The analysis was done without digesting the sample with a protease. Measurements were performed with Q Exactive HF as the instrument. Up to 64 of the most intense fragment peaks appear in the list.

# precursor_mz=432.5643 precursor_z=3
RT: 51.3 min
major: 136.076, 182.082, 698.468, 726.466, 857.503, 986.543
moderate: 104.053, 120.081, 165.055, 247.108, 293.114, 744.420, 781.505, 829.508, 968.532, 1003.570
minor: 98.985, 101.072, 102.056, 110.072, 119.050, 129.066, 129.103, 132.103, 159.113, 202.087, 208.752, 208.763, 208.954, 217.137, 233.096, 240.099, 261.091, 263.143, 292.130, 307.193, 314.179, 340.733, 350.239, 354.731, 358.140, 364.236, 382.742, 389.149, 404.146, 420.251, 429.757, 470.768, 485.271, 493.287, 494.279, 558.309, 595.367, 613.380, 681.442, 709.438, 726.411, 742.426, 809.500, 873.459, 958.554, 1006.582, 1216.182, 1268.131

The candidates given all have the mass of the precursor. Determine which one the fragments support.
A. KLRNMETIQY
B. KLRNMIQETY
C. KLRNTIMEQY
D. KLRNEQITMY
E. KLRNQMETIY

Option: C; peptide: KLRNTIMEQY.

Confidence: 99%
Fragment ions: 101.072 [immonium Q]; 102.056 [immonium E]; 104.053 [immonium M]; 136.076 [immonium Y]; 182.082 [y1]; 233.096 [int(ME-CO)]; 261.091 [int(ME)]; 292.130 [y2-H2O]; 293.114 [y2-NH3]; 307.193 [b5 2+]; 354.731 [b6-H2O 2+]; 389.149 [int(MEQ)]; 420.251 [b7-H2O 2+]; 595.367 [b5-H2O]; 613.380 [b5]; 698.468 [a6]; 709.438 [b6-NH3]; 726.466 [b6]; 829.508 [a7]; 857.503 [b7]; 958.554 [a8]; 968.532 [b8-H2O]; 986.543 [b8]